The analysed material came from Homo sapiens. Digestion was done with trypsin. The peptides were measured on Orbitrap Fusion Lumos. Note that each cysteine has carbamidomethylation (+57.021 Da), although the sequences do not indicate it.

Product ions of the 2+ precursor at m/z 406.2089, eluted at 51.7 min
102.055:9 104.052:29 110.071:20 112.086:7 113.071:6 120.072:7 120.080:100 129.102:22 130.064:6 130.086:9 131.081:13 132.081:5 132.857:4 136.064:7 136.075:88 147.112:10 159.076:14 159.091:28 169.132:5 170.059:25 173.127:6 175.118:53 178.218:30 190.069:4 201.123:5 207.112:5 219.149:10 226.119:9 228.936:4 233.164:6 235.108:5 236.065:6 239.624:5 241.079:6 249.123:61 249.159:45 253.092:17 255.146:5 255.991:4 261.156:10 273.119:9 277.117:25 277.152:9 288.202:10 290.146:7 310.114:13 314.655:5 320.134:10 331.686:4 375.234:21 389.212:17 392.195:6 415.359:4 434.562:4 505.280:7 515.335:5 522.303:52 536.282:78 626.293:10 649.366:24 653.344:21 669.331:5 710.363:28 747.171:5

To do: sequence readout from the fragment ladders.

The precursor ion (m/z 406.2089, charge 2+) has a neutral mass of 810.403 Da.

Reading from the C-terminal end, the y series starts at water plus a proton (19.018):
y1 175.118: +156.100 = R
y2 288.202: +113.084 = L/I
y3 375.234: +87.032 = S
y4 522.303: +147.069 = F
y5 653.344: +131.041 = M
y6 710.363: +57.019 = G
From the final y ion to the full peptide (MH+): 101.05 = T

The spectrum matches TGMFSIR, whose calculated mass is 810.406 Da. Caveat: nothing in these steps tells L from I.

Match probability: 99%
Annotated peaks:
y1 +R	175.118
y2 +I	288.202
y3 +S	375.234
y4 +F	522.303
y5 +M	653.344
y6 +G	710.363
b2 +TG	159.076
y4-NH3	505.280
a2	131.081
immonium M	104.052
immonium R-NH3	112.086
immonium F	120.080